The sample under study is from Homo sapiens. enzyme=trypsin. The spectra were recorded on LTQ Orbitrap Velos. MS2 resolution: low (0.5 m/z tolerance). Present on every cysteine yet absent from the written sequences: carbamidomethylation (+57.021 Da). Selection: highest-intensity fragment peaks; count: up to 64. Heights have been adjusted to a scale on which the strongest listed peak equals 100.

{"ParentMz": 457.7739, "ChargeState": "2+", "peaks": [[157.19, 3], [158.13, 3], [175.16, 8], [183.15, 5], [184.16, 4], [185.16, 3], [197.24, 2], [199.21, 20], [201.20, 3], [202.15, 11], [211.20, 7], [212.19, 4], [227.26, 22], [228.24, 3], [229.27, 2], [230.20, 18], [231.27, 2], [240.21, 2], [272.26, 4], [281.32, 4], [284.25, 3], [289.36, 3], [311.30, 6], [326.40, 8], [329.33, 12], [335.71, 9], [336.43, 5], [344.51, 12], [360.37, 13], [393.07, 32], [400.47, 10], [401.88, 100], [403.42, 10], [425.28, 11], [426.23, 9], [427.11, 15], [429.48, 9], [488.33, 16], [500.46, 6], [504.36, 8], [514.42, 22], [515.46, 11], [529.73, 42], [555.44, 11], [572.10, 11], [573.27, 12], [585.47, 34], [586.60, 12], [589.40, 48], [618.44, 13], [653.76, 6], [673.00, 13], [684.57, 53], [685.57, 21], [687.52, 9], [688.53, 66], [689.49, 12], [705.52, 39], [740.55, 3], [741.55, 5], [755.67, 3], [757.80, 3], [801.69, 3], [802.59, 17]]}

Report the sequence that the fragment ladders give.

Taking the precursor at m/z 457.7739 with its charge of 2+, we get a neutral mass of 913.533 Da.

y fragments, read from the C-terminus, starting with one water and one proton (19.018):
y1 175.16: +156.14 = R
y2 289.36: +114.20 = N
y3 360.37: +71.01 = A
y4 488.33: +127.96 = K/Q
y5 589.40: +101.07 = T
y6 688.53: +99.13 = V
Gap between the last y ion and the whole peptide (MH+): 226.01 = a mass that would fit E + P, or L/I + L/I

b-ion series, N-terminus onward, starting at 1.007 (a proton):
b2 227.26: +226.25 = a mass that would fit E + P, or L/I + L/I
b3 326.40: +99.14 = V
b5 555.44: +229.04 = a mass that would fit D + N, or K/Q + T
b7 740.55: +185.11 = a mass that would fit A + N, or G + K/Q
Delta mass, final b ion to full peptide (MH+ minus water): 155.98 = R

From these steps alone: {226.25}VT(K/Q)ANR.

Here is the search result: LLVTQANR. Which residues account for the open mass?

226.25: LL, 226.168 by calculation
Calculated mass 913.535 Da; observed 913.533 Da.

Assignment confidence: 99%
Annotated peaks:
* 175.16 = y1
* 289.36 = y2
* 360.37 = y3
* 488.33 = y4
* 589.40 = y5
* 688.53 = y6
* 227.26 = b2
* 326.40 = b3
* 555.44 = b5
* 740.55 = b7
* 157.19 = y1-H2O
* 158.13 = y1-NH3
* 272.26 = y2-NH3
* 199.21 = a2
* 689.49 = y6 isotope